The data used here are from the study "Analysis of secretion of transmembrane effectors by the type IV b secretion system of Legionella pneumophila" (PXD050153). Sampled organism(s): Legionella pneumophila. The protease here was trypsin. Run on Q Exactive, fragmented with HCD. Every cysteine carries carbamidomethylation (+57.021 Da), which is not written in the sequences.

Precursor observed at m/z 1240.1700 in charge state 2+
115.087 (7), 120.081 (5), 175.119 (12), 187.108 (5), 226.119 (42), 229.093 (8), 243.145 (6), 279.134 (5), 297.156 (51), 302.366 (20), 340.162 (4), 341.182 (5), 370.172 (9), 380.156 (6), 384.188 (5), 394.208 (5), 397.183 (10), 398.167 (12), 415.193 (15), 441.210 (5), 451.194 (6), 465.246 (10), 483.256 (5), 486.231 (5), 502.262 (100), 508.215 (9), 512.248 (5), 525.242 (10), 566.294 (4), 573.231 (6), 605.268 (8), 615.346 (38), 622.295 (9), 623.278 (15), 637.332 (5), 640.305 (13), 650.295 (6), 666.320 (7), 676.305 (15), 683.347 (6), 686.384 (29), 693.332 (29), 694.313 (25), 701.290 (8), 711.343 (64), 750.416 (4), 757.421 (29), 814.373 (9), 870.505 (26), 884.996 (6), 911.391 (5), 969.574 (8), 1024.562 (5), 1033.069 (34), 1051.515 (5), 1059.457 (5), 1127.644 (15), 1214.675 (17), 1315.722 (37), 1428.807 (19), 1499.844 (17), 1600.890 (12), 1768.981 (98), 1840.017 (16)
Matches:
* SVGGNPQAPATAITSGTVLAALPTER, probability 90%
Modifications: none; Cleavages seen: 18 of 25; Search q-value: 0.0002; Organism: Legionella pneumophila; Measured neutral mass: 2478.325 Da; Residues whose order the peaks leave open: S1-V2, G3-N5, P9-A10, G16-T17, P23-E25
Fragment annotation: 175.119 (y1 +R), 502.262 (y4 +PTE), 615.346 (y5 +L), 686.384 (y6 +A), 757.421 (y7 +A), 870.505 (y8 +L), 969.574 (y9 +V), 1127.644 (y11 +GT), 1214.675 (y12 +S), 1315.722 (y13 +T), 1428.807 (y14 +I), 1499.844 (y15 +A), 1600.890 (y16 +T), 1768.981 (y18 +PA), 884.996 (y18²⁺), 1840.017 (y19 +A), 1033.069 (y21²⁺ +PQ), 187.108 (b2 +SV), 415.193 (b5 +GGN), 512.248 (b6 +P), 640.305 (b7 +Q), 711.343 (b8 +A), 1051.515 (b12), 1024.562 (y21-NH3²⁺), 226.119 (b3-H2O), 397.183 (b5-H2O), 398.167 (b5-NH3), 622.295 (b7-H2O), 623.278 (b7-NH3), 693.332 (b8-H2O), 694.313 (b8-NH3), 683.347 (a8), 229.093 (GGN internal), 297.156 (PQA internal), 340.162 (NPQ internal), 341.182 (APAT internal), 394.208 (PQAP internal), 465.246 (PQAPA internal), 566.294 (PQAPAT internal)